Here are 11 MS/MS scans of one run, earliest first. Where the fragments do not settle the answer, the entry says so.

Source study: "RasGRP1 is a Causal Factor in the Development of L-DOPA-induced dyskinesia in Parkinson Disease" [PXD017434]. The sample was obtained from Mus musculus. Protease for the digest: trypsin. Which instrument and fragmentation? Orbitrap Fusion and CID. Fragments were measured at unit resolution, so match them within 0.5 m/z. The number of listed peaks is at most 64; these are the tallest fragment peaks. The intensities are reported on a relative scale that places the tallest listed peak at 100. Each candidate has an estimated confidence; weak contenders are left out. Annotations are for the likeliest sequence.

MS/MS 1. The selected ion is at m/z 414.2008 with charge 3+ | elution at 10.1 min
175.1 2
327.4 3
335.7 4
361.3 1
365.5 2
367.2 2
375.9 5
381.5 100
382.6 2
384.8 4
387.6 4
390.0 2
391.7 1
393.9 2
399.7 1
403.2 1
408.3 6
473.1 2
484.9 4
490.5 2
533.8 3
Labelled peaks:
533.8 b7²⁺
327.4 b4-H3PO4²⁺
484.9 b7-H3PO4²⁺
381.5 prec-H3PO4³⁺
Candidates, best first:
* [+229.1629]-RT[+79.9663]PSEADR (60%)
* [+229.1629]-RTPS[+79.9663]EADR (30%)
The site of the modification is ambiguous.
Organism: Mus musculus

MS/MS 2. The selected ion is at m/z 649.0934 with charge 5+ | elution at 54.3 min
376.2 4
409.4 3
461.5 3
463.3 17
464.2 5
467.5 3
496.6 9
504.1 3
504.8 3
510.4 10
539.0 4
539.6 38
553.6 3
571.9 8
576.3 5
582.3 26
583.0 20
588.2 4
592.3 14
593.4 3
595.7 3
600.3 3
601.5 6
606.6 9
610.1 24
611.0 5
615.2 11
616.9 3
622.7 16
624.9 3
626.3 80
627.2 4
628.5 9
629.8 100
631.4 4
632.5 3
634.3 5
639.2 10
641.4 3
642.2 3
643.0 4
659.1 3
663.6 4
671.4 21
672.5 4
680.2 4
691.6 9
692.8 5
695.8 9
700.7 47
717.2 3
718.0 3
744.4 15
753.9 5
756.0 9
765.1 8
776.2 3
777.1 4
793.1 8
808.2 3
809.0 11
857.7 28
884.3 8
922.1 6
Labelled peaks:
376.2 y1 +K[+229.1629]
463.3 y2 +S
592.3 y3 +E
628.5 y8²⁺
765.1 y11²⁺ +EGS
510.4 y11³⁺
793.1 b10²⁺
857.7 b11²⁺ +E
884.3 b19³⁺
756.0 y11-H2O²⁺
700.7 y10²⁺ or y17-H3PO4³⁺
629.8 prec-H3PO4⁵⁺
464.2 y2 13C
593.4 y3 13C
Candidates, best first:
* [+229.1629]-EK[+229.1629]AEEEGGS[+79.9663]EEEGSDRS[+79.9663]PQESK[+229.1629] (70%)
* [+229.1629]-EK[+229.1629]AEEEGGS[+79.9663]EEEGS[+79.9663]DRSPQESK[+229.1629] (20%)
* [+229.1629]-EK[+229.1629]AEEEGGSEEEGS[+79.9663]DRS[+79.9663]PQESK[+229.1629] (10%)
The site of the modification is ambiguous.
Organism: Mus musculus

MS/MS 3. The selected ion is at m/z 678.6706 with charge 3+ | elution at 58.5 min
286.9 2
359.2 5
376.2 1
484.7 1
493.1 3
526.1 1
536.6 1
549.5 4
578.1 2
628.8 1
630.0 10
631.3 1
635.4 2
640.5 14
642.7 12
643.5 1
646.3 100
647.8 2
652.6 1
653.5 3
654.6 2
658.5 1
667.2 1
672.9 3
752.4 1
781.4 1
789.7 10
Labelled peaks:
359.2 y3 +PSR
493.1 b7²⁺
549.5 b8²⁺ +I
578.1 b9²⁺ +G
642.7 b10²⁺ +E
653.5 y6-H3PO4
789.7 y14²⁺ or b13-H3PO4²⁺
646.3 prec-H3PO4³⁺
672.9 prec-H2O³⁺
Candidates, best first:
* [+229.1629]-RADLNQGIGEPQS[+79.9663]PSR (95%)
Share of listed intensity explained: 75%
Organism: Mus musculus

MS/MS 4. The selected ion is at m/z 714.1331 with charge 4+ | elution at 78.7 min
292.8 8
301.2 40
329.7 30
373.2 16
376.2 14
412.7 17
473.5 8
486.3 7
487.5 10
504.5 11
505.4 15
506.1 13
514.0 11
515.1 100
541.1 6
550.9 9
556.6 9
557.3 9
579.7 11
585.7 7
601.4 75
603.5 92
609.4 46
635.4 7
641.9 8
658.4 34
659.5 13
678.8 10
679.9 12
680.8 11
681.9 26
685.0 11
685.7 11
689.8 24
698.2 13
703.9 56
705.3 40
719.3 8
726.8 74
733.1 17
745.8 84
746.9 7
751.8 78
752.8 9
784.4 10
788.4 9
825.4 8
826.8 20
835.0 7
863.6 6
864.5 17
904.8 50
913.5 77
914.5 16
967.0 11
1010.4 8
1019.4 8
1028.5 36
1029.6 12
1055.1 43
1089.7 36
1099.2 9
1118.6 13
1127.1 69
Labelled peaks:
376.2 y1 +K[+229.1629]
601.4 y3 +PQ
373.2 y5²⁺ +SG
1028.5 y8 +PDA
967.0 y17²⁺
301.2 b1 +[+229.1629]-A
1055.1 b16²⁺
703.9 b16³⁺
1127.1 b18²⁺ +SG
412.7 b4-H3PO4²⁺
825.4 b11-H2O²⁺
864.5 b13-H3PO4²⁺
719.3 b18-H3PO4³⁺
329.7 b2²⁺ or y4²⁺
609.4 b13³⁺ or b14-H3PO4³⁺
658.4 y4 or b2
678.8 b8²⁺ or b9-H3PO4²⁺
751.8 b18³⁺ or b19-H3PO4³⁺
1089.7 b17-H2O²⁺ or y19-H2O²⁺
689.8 prec-H3PO4⁴⁺
1029.6 y8 13C
Candidates, best first:
* [+229.1629]-AK[+229.1629]PS[+79.9663]PEHAPTISAPDASGPQK[+229.1629] (55%)
* [+229.1629]-AK[+229.1629]PSPEHAPTIS[+79.9663]APDASGPQK[+229.1629] (20%)
* [+229.1629]-AK[+229.1629]PSPEHAPT[+79.9663]ISAPDASGPQK[+229.1629] (20%)
The site of the modification is ambiguous.
Organism: Mus musculus

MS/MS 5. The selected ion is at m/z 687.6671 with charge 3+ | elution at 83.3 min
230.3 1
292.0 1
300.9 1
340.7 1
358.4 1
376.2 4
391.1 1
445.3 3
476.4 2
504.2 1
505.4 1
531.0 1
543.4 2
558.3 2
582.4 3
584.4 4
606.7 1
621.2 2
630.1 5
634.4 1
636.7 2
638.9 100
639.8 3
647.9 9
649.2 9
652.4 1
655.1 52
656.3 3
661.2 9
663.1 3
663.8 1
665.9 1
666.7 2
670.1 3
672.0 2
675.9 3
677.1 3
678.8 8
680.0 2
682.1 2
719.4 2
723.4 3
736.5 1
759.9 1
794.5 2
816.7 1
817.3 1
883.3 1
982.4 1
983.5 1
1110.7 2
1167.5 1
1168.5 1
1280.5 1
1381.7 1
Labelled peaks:
376.2 y1 +K[+229.1629]
476.4 y6²⁺
670.1 y9²⁺ +C[+57.0215]VQ
723.4 b4
584.4 b8²⁺
445.3 y2-H3PO4
582.4 y3-H3PO4
621.2 y9-H3PO4²⁺
678.8 y10-H3PO4²⁺
661.2 y9-H2O²⁺ or y9-NH3²⁺
655.1 prec-H3PO4³⁺
Candidates, best first:
* [+229.1629]-YNTDC[+57.0215]VQGLTHS[+79.9663]K[+229.1629] (99%)
Share of listed intensity explained: 34%
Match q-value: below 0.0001
Organism: Mus musculus

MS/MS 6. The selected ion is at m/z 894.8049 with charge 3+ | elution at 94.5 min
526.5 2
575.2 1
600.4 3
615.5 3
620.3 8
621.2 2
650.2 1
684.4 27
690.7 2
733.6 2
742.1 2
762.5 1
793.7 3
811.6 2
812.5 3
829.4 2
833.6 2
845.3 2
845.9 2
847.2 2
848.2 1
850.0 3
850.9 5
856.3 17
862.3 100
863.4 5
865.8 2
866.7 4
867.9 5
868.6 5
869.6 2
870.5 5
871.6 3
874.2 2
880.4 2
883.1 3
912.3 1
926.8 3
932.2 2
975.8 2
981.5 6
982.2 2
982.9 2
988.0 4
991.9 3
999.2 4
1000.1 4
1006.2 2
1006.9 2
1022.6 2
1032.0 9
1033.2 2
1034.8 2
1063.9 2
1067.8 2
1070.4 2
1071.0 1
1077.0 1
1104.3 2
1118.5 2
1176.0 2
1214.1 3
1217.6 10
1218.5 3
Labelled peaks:
620.3 y6
833.6 y9 +AAA
1217.6 y13
1032.0 b17²⁺
982.9 b17-H3PO4²⁺
684.4 b10-H3PO4²⁺ or y14-NH3²⁺
862.3 prec-H3PO4³⁺
621.2 y6 13C
1218.5 y13 13C
Candidates, best first:
* [+229.1629]-DLAAAAAQK[+229.1629]S[+79.9663]PSAEAAAPPPGPR (99%)
Share of listed intensity explained: 51%
Organism: Mus musculus

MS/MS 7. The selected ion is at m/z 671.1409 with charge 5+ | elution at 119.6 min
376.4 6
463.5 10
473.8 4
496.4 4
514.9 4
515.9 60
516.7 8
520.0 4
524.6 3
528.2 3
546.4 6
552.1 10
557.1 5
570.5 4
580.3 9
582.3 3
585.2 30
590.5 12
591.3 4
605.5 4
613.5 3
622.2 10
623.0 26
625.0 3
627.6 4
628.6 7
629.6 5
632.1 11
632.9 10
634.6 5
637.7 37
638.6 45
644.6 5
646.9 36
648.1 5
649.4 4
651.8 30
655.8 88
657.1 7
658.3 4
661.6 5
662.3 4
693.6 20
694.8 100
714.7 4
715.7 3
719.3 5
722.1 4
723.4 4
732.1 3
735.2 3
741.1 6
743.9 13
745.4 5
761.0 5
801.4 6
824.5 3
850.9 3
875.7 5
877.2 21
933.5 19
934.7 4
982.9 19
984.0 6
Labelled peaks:
376.4 y1 +K[+229.1629]
515.9 y5²⁺
580.3 y6²⁺ +E
637.7 y7²⁺ +D
694.8 y8²⁺ +I
743.9 y9²⁺ +V
877.2 b12²⁺
982.9 b14²⁺ +LV
933.5 y4 or b13²⁺
651.8 prec-H3PO4⁵⁺
Candidates, best first:
* [+229.1629]-GS[+79.9663]AEGSS[+79.9663]DEEGK[+229.1629]LVIDEPAK[+229.1629]EK[+229.1629] (35%)
* [+229.1629]-GS[+79.9663]AEGS[+79.9663]SDEEGK[+229.1629]LVIDEPAK[+229.1629]EK[+229.1629] (30%)
* [+229.1629]-GSAEGS[+79.9663]S[+79.9663]DEEGK[+229.1629]LVIDEPAK[+229.1629]EK[+229.1629] (20%)
The site of the modification is ambiguous.
Organism: Mus musculus

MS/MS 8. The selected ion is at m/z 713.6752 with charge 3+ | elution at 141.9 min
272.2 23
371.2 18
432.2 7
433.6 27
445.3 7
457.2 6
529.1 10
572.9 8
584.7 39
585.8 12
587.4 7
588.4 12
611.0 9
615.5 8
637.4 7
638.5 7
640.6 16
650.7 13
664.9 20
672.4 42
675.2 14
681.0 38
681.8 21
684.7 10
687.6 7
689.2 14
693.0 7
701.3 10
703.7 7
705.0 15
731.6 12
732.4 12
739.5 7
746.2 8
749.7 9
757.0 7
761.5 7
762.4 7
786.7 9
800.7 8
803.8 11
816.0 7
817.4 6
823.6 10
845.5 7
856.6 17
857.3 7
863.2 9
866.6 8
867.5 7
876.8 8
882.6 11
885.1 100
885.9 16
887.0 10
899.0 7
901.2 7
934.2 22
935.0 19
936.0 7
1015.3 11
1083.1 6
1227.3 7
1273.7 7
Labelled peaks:
272.2 y2 +PR
371.2 y3 +V
762.4 y7
432.2 y8²⁺ +T
899.0 y15²⁺
457.2 b2 +[+229.1629]-IN
689.2 b9²⁺
746.2 b11²⁺ +GG
803.8 b12²⁺ +N
885.1 b13²⁺ +Y
701.3 b4-H2O
934.2 y9 or b14²⁺
Candidates, best first:
* [+229.1629]-INVYY[+79.9663]NEATGGNYVPR (45%)
* [+229.1629]-INVY[+79.9663]YNEATGGNYVPR (40%)
* something else (15%)
The site of the modification is ambiguous.
Organism: Mus musculus

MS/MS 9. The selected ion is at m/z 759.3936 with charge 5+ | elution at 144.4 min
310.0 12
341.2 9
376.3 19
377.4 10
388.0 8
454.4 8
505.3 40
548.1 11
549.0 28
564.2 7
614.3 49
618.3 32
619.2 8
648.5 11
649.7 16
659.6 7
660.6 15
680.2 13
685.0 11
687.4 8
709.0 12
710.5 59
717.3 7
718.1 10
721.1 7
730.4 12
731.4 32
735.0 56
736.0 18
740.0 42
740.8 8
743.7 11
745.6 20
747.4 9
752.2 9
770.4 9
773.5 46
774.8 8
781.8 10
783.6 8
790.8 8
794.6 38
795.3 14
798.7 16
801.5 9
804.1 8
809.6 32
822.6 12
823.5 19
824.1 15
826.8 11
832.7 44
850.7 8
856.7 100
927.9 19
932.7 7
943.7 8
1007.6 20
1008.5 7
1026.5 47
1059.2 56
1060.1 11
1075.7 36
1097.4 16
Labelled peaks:
376.3 y1 +K[+229.1629]
505.3 y2 +E
618.3 y3 +I
310.0 y3²⁺
832.7 y5 +DV
822.6 y10²⁺
856.7 y18³⁺
1007.6 y22³⁺
773.5 b5
798.7 b13²⁺
927.9 b15²⁺ +EE
1075.7 b17²⁺ +S[+79.9663]E
1059.2 b24³⁺
740.0 prec-H3PO4⁵⁺
619.2 y3 13C
Candidates, best first:
* [+229.1629]-EAELTPENIAAAREES[+79.9663]EPEVK[+229.1629]EDVIEK[+229.1629] (80%)
* [+229.1629]-EAELT[+79.9663]PENIAAAREESEPEVK[+229.1629]EDVIEK[+229.1629] (5%)
The site of the modification is ambiguous.
Organism: Mus musculus

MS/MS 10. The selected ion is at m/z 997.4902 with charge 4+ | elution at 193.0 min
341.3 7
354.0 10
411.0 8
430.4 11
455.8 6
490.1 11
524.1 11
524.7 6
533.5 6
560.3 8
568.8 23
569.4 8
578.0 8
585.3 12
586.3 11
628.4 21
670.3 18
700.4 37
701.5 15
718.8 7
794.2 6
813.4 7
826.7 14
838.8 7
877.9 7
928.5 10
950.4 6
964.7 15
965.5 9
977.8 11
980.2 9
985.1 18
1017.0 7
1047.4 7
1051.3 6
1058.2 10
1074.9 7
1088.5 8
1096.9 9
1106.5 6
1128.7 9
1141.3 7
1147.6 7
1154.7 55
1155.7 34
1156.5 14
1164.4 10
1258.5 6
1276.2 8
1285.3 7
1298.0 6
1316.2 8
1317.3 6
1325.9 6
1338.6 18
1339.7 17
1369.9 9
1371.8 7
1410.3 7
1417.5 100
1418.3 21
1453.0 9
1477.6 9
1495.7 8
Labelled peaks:
585.3 y5
700.4 y6 +D
813.4 y7 +I
928.5 y8 +D
1128.7 y10 +AE
1338.6 y12 +PL
1074.9 y20²⁺
1417.5 y27²⁺
1453.0 y28²⁺ +A
430.4 b2 +[+229.1629]-AE
628.4 b4 +PT
1154.7 b10
578.0 b10²⁺
341.3 y3-H2O
1096.9 b21-H3PO4²⁺
1316.2 b25-H2O²⁺
701.5 y6 13C
1155.7 b10 13C
1339.7 y12 13C
Candidates, best first:
* [+229.1629]-AEPTPLASSAPPAGSLYSS[+79.9663]PVNSSAPLAEDIDPELAR (45%)
* [+229.1629]-AEPTPLASSAPPAGSLYS[+79.9663]SPVNSSAPLAEDIDPELAR (10%)
* [+229.1629]-AEPTPLASSAPPAGS[+79.9663]LYSSPVNSSAPLAEDIDPELAR (10%)
* [+229.1629]-AEPTPLASSAPPAGSLYSSPVNS[+79.9663]SAPLAEDIDPELAR (5%)
* something else (30%)
The site of the modification is ambiguous.

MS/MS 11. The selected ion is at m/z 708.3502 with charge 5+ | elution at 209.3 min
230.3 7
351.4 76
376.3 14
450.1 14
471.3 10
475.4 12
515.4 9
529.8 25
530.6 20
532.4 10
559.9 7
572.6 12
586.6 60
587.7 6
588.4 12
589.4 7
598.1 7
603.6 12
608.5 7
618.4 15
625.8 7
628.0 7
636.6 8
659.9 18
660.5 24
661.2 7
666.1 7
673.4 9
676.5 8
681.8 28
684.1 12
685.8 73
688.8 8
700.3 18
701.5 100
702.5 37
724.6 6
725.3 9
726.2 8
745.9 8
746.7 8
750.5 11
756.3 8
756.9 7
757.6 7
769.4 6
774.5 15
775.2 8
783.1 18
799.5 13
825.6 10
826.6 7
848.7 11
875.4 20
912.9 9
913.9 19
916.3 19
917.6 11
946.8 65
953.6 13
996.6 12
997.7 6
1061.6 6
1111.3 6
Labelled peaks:
376.3 y1 +K[+229.1629]
475.4 y2 +V
701.5 y4 +PE
351.4 y4²⁺
586.6 y6²⁺ +LK[+229.1629]
659.9 y7²⁺ +F
724.6 y8²⁺ +E
756.3 y15³⁺
799.5 y16³⁺ +E
946.8 y19³⁺ +S[+79.9663]EF
700.3 b4
996.6 b6 +S[+79.9663]E
769.4 b5-H3PO4
953.6 b14-H3PO4²⁺
1061.6 b16-H3PO4²⁺
688.8 prec-H3PO4⁵⁺
702.5 y4 13C
997.7 b6 13C
Candidates, best first:
* [+229.1629]-NIDQS[+79.9663]EFEGFS[+79.9663]FVNSEFLK[+229.1629]PEVK[+229.1629] (40%)
* [+229.1629]-NIDQSEFEGFS[+79.9663]FVNS[+79.9663]EFLK[+229.1629]PEVK[+229.1629] (35%)
* [+229.1629]-NIDQS[+79.9663]EFEGFSFVNS[+79.9663]EFLK[+229.1629]PEVK[+229.1629] (20%)
The site of the modification is ambiguous.
Organism: Mus musculus